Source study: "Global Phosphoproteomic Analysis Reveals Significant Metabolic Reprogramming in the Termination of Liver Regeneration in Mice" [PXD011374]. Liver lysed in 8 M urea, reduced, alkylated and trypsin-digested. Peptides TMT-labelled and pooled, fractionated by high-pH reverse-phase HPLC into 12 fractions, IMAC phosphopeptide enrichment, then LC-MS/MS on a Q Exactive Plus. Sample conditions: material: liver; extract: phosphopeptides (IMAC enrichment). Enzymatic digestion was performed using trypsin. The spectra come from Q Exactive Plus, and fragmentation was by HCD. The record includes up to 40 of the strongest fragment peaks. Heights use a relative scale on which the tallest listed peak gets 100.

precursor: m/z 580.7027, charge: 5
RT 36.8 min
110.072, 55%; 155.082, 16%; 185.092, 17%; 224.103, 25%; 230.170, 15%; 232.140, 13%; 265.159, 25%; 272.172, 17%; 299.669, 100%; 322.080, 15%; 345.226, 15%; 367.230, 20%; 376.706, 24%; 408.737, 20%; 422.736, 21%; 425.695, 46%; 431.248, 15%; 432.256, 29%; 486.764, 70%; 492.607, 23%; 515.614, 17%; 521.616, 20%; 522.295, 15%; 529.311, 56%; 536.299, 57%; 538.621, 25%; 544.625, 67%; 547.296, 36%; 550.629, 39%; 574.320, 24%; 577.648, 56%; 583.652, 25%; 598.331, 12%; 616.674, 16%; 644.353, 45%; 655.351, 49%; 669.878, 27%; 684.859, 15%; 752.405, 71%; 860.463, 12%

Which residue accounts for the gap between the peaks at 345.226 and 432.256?
The gap amounts to 87.030; the matching residue is serine (S) at residue mass 87.032.

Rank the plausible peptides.
[TMT6plex]-HPVGSHQVPGLHSSVVTTPGS[Phospho]PSLGR
Confidence: 99%

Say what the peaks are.
imm. H	110.072
internal-PG	155.082
internal-PS	185.092
tag ion	230.170
y2	232.140
y5^2	265.159
y6-H3PO4^2	299.669
internal-PGS[Phospho]	322.080
y3	345.226
b1	367.230
y8-H3PO4^2	376.706
b6^2	422.736
y8^2	425.695
y4	432.256
b7^2	486.764
b12^3	492.607
b13^3	521.616
y5	529.311
b8^2	536.299
b14^3	550.629
b15^3	583.652
y6-H3PO4	598.331
b16^3	616.674
y7-H3PO4	655.351
b11^2	669.878
y8-H3PO4	752.405